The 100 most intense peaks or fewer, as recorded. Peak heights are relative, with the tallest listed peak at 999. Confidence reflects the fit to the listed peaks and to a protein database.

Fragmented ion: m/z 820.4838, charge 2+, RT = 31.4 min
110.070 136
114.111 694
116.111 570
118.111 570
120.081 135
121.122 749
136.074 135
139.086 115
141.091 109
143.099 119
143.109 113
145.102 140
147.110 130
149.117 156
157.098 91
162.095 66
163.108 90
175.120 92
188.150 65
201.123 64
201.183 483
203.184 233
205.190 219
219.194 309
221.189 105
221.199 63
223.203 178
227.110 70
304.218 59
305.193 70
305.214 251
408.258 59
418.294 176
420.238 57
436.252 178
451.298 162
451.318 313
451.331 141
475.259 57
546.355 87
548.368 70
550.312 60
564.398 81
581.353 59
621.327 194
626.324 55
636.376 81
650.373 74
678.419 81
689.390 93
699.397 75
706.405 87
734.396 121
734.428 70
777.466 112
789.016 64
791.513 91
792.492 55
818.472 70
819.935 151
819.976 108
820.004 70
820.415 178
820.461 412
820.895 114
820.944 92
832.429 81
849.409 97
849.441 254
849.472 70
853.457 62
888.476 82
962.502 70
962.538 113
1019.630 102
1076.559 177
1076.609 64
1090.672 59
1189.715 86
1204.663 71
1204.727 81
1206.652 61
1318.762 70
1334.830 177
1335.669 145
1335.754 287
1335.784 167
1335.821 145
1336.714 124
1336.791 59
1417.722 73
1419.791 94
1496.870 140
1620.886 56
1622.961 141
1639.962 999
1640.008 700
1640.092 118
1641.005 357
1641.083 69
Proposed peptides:
  [iTRAQ8plex]-MNALDLNLK[iTRAQ8plex] (0.90)
Elemental formula: C58[13C]14H126N18[15N]2O20S
Share of listed intensity explained: 36%
Bond coverage: 8 of 8
Neutral mass: 1638.953 Da
What each peak is: 114.111 reporter ion | 116.111 reporter ion | 118.111 reporter ion | 121.122 reporter ion | 305.214 whole tag | 408.258 a(1) | 436.252 b(1) | 451.318 y(1) | 564.398 y(2) | 621.327 b(3) | 734.428 b(4) | 791.513 y(4) | 832.429 b(5)-NH3 | 849.441 b(5) | 962.538 b(6) | 1019.630 y(6) | 1076.559 b(7) | 1090.672 y(7) | 1204.727 y(8) | 1639.962 precursor

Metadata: Species sampled: Felis catus. For digestion, trypsin was used. The spectra were recorded on TripleTOF 5600.